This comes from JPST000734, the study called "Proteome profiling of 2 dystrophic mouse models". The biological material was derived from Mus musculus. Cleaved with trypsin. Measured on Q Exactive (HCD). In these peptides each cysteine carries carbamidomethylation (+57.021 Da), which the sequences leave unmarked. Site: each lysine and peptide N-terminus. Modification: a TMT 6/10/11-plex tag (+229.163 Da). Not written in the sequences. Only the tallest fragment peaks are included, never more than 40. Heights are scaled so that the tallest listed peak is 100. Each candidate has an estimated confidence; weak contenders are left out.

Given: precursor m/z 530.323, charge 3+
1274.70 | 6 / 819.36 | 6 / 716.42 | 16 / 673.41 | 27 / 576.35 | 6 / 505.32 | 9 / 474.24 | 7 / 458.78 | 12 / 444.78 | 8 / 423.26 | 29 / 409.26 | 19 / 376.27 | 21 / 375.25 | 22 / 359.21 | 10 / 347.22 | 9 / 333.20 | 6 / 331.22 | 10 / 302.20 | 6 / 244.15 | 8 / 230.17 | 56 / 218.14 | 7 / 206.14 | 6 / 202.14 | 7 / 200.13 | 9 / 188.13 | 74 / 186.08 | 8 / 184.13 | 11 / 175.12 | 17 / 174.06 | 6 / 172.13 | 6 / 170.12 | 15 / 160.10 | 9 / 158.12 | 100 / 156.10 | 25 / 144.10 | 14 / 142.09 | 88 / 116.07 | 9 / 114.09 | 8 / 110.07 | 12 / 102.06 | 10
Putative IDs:
- EKEAPAEK (near certain, 99%)
Theoretical neutral mass: 1587.9441 Da | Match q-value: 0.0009 | From protein: Protein kinase C binding protein 1 (Zmynd8, Q80Y82) | Position in protein: 1142-1149 | Observed mass: 1587.947 Da | Residues whose order the peaks leave open: K2-E3
Annotated peaks: [(102.06, "imm E"), (230.17, "cleaved tag"), (244.15, "y2-H2O++"), (331.22, "a1"), (359.21, "b1"), (376.27, "y1"), (423.26, "b3++"), (458.78, "b4++"), (505.32, "y2"), (576.35, "y3"), (673.41, "y4")]